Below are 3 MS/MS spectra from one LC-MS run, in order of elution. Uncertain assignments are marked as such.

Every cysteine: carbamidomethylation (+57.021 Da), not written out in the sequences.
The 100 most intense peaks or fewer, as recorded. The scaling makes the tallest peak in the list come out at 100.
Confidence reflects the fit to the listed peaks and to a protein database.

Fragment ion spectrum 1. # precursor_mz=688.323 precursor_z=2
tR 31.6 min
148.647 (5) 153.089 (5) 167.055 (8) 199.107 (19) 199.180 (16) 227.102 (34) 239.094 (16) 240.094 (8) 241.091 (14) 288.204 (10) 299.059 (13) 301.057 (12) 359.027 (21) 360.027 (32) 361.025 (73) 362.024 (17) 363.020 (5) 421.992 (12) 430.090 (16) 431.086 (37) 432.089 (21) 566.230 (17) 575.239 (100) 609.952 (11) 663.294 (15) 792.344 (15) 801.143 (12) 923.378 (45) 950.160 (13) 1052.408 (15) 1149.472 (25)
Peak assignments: 663.294 y6, 792.344 y7, 923.378 y8, 1149.472 y10, 575.239 y10²⁺, 566.230 y10-H2O²⁺, 199.180 a2
Call: LLPEMETDDNAK
How sure: fairly confident
Could also be: none in contention

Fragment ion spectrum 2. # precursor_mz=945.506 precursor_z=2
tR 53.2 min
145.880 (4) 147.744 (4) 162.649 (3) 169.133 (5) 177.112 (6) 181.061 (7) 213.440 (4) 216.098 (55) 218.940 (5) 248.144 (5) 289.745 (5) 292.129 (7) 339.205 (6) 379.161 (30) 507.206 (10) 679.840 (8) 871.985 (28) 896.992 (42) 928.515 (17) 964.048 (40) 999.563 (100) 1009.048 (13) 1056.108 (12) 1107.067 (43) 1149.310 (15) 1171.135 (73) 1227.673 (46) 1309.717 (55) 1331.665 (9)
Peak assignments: nothing assigned
Call: no peptide assigned

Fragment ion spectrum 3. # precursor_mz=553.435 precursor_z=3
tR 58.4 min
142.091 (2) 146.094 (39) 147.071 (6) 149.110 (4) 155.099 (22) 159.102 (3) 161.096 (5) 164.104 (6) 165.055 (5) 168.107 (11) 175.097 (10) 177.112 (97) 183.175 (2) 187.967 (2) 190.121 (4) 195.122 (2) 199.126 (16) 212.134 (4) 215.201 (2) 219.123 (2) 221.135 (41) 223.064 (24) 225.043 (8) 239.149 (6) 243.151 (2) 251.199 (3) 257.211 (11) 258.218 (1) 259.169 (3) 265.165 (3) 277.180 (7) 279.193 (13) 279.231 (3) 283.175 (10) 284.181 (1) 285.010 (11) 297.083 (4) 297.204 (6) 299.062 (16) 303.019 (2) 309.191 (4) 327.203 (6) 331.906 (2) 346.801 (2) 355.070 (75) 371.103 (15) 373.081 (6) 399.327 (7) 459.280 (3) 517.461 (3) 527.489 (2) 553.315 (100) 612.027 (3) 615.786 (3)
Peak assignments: nothing assigned
Call: unknown

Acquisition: Organism: Arabidopsis thaliana. Digest: trypsin.